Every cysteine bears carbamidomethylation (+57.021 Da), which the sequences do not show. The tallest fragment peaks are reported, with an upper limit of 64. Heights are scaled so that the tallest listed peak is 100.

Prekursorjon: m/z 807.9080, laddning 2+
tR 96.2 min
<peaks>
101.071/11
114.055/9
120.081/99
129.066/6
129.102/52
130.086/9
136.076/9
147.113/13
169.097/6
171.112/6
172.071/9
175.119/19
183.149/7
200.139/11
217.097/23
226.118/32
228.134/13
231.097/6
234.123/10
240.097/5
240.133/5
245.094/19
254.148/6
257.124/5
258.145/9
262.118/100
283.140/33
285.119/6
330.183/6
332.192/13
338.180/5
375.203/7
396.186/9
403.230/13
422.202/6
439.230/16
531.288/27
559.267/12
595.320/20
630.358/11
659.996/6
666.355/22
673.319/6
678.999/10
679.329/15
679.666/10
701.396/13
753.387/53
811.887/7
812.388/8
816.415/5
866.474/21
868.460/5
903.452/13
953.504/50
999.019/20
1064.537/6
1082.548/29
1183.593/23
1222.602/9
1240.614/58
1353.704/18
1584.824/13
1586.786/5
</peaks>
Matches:
#1 FNLGTESLSAGVTYR, probability 99%
Modified residues: none
Molecular formula: C71H111N19O24
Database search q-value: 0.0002
Source protein: Uncharacterized protein (D9Q98_006435, A0A9D4TKD1)
Location: 151-165
Order not fixed by the main ion series: F1-N2, G11-V12
What each peak is:
ion	m/z
internal AG-CO	101.071
imm F	120.081
internal AG	129.066
imm Y	136.076
internal LG	171.112
y1	175.119
internal NL-CO	200.139
internal NL	228.134
internal TE	231.097
a2	234.123
internal GVT-H2O	240.133
b2-NH3	245.094
internal GVT	258.145
b2	262.118
y2	338.180
b3	375.203
y3-NH3	422.202
y3	439.230
y5	595.320
y6	666.355
y7	753.387
y8	866.474
y9	953.504
y10-H2O	1064.537
y10	1082.548
y11	1183.593
y12-H2O	1222.602
y12	1240.614
y13	1353.704

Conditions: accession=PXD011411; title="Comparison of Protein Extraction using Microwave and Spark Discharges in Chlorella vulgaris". Origin (species): Chlorella vulgaris. The sample: material: whole cells; treatment: spark discharge; extract: pellet; time: directly processed. Proteins were proteolysed with trypsin. Instrument and fragmentation method: Q Exactive, HCD.